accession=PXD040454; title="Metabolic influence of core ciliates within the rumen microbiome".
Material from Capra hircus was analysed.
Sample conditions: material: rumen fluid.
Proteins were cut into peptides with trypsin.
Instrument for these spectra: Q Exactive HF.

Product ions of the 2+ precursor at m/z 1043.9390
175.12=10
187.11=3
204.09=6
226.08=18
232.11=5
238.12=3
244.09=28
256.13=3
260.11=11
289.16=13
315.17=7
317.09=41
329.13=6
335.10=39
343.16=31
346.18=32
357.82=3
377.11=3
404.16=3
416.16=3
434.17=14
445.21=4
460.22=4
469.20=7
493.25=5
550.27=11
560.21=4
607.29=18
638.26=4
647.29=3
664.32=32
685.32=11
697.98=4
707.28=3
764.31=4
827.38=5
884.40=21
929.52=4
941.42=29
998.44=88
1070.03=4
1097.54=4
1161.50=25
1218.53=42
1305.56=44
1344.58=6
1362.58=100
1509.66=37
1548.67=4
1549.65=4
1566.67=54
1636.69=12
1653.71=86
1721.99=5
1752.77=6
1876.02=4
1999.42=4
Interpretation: SSC[Carbamidomethyl]VSGFGSGYGGGYGGGFGGGR (0.99)
Modified residues: carbamidomethylation on C3; Calculated monoisotopic mass: 2085.8599 Da; Precursor mass error: +1.7 ppm; Intensity explained: 82%; Cleavages seen: 19 of 22; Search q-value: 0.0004
What each peak is: 175.12 y1; 187.11 int(VS); 232.11 int(C[Carbamidomethyl]V-CO); 260.11 int(C[Carbamidomethyl]V); 289.16 y3; 317.09 b3-H2O; 335.10 b3; 346.18 y4; 404.16 int(C[Carbamidomethyl]VSG); 416.16 b4-H2O; 434.17 b4; 493.25 y5; 550.27 y6; 560.21 b6-H2O; 607.29 y7; 647.29 y8-NH3; 664.32 y8; 707.28 b7-H2O; 764.31 b8-H2O; 827.38 y9; 884.40 y10; 941.42 y11; 998.44 y12; 1161.50 y13; 1218.53 y14; 1305.56 y15; 1344.58 y16-H2O; 1362.58 y16; 1509.66 y17; 1548.67 y18-H2O; 1549.65 y18-NH3; 1566.67 y18; 1653.71 y19; 1752.77 y20